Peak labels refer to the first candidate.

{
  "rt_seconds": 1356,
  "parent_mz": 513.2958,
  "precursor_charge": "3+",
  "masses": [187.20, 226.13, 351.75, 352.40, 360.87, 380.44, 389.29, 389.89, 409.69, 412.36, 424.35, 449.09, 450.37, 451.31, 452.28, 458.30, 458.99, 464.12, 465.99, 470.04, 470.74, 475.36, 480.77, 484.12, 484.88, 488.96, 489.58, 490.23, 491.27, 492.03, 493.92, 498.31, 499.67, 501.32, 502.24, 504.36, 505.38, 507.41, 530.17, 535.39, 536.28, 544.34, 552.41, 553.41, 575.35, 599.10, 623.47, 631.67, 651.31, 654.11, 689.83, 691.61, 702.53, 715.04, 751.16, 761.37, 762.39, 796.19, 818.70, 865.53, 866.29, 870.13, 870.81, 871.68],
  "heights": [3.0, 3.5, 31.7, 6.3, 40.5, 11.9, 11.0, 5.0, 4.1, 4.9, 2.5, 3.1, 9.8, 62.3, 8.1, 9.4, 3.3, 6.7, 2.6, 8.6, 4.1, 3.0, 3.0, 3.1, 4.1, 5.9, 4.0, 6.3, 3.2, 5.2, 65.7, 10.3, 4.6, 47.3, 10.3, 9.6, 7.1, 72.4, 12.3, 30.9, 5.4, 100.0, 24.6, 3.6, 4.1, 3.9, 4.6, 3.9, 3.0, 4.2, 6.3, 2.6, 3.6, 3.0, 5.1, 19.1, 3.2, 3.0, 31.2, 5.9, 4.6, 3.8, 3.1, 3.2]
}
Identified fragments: 451.31: y1+ +K[TMTpro], 552.41: y2+ +T, 623.47: y3+ +A, 360.87: y4++ +P, 389.29: y5++ +G, 535.39: b2+ +[TMTpro]-ET, 761.37: b4+ +PE, 818.70: b5+ +G, 458.30: b6++ +P, 493.92: b7++ +A, 544.34: b8++ +T, 380.44: y5-H2O++, 452.28: y1+ isotope, 536.28: b2+ isotope, 553.41: y2+ isotope, 762.39: b4+ isotope
Rank 1: [TMTpro]-ETPEGPATK[TMTpro]
Reliability: 0.99
PTMs: a TMTpro tag on the N-terminus and a TMTpro tag on K9
Formula: C55[13C]14H114N12[15N]4O22
Precursor mass error: +0.7 ppm
Matched intensity: 54%
Cleavages seen: 6 of 8
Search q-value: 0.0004
Protein's organism: Mus musculus
Order taken from the database: E1-T2, P3-E4

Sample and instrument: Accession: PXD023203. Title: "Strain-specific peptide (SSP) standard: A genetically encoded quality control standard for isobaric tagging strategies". Species sampled: Mus musculus. The proteins underwent trypsin digestion. Peptides were fragmented with CID and the spectra were recorded on Orbitrap Eclipse. Fragment m/z values are accurate only to about 0.5.